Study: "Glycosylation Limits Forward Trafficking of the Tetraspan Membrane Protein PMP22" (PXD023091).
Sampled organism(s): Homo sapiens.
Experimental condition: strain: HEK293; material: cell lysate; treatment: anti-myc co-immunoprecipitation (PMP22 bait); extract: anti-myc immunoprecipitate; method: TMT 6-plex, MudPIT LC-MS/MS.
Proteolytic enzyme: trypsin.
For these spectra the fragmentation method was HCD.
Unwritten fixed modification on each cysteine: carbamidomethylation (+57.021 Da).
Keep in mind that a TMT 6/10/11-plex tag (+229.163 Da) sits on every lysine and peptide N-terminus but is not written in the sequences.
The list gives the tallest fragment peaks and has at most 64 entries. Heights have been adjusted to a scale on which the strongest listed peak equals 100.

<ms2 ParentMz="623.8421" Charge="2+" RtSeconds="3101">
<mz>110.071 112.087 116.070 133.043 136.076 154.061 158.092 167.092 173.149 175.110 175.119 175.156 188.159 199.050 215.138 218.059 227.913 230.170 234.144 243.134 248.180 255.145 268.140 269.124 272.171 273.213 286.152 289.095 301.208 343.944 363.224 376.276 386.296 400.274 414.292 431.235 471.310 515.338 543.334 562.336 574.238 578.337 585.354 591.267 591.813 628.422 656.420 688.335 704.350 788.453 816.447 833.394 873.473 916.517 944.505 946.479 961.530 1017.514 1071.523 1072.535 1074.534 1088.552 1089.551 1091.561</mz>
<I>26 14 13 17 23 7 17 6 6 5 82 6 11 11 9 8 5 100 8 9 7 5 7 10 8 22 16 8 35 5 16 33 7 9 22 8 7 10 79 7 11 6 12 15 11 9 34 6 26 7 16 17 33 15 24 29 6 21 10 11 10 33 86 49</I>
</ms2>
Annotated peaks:
- whole tag, 230.170
- y_1, 175.119
- b_3, 543.334
- b_1, 301.208
- b_4, 656.420
- b_6, 873.473
- y_8, 946.479
- y_6, 704.350
- b_7, 944.505
- a_1, 273.213
- b_2, 414.292
- y_7, 833.394
- C(cam) immonium, 133.043
- y_1-NH3, 158.092
- y_2-NH3, 286.152
- b_5, 816.447
- a_7, 916.517
- y_5, 591.267
- R-NH3 immonium, 112.087
- y_5-NH3, 574.238
- a_3, 515.338
- int(LE-CO), 215.138
- int(LE), 243.134
- a_4, 628.422
- y_4, 431.235
- int(CG), 218.059
- int(CGA), 289.095
- a_5, 788.453
- a_2, 386.296
Sequences that fit:
#1 ALEICGAQR (0.98)
Chemical formula: C49[13C]4H92N15[15N]O16S | Calculated mass: 1245.6702 Da | Precursor error: -0.5 ppm | Share of listed intensity explained: 58% | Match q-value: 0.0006 | Observed mass: 1245.670 Da | Order taken from the database: none